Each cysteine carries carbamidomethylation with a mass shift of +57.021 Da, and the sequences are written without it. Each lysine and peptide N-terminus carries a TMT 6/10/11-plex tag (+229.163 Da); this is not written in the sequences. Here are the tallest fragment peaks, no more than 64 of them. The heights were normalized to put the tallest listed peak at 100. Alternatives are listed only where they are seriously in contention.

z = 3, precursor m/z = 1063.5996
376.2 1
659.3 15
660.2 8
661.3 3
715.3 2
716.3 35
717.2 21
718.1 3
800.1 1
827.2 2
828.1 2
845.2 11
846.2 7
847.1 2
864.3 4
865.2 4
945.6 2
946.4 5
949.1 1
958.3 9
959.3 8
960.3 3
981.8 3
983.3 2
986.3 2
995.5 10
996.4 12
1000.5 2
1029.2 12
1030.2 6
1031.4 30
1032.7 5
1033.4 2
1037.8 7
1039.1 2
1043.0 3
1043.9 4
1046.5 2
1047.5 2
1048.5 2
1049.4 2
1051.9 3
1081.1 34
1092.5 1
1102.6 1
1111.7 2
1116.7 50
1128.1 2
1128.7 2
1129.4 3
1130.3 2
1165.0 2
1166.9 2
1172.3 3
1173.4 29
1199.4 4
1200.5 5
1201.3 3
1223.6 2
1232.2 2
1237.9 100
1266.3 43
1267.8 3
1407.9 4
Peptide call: KEEGQGLPSTLEYVAVALEGPWK
Estimated confidence: 99%
Modified residues: only the fixed ones
Elemental formula: C138[13C]12H237N30[15N]3O42
Precursor error: +1.0 ppm
Cleavages seen: 7 of 22
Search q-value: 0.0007
Source protein: NAC-alpha domain-containing protein 1 (Nacad, Q5SWP3)
Taxon: Mus musculus
Neutral mass: 3187.777 Da
Order taken from the database: K1-L7, P8-E12, Y13-V14, L18-G20, P21-K23
Identified fragments: 716.3 -> y4 or b2, 1031.4 -> b15^2+, 659.3 -> y3, 1029.2 -> y7, 845.2 -> y5 or b3, 995.5 -> b14^2+, 958.3 -> y6, 660.2 -> y3 isotope, 1030.2 -> y7 isotope, 1200.5 -> b7, 1199.4 -> y9, 864.3 -> b12^2+, 1201.3 -> b7 isotope

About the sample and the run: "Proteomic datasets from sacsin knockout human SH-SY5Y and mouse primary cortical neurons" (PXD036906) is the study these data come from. Taxon: Mus musculus. The proteins underwent trypsin digestion. Ion dissociation was performed by CID. Low-resolution MS/MS; allow 0.5 m/z on fragment masses.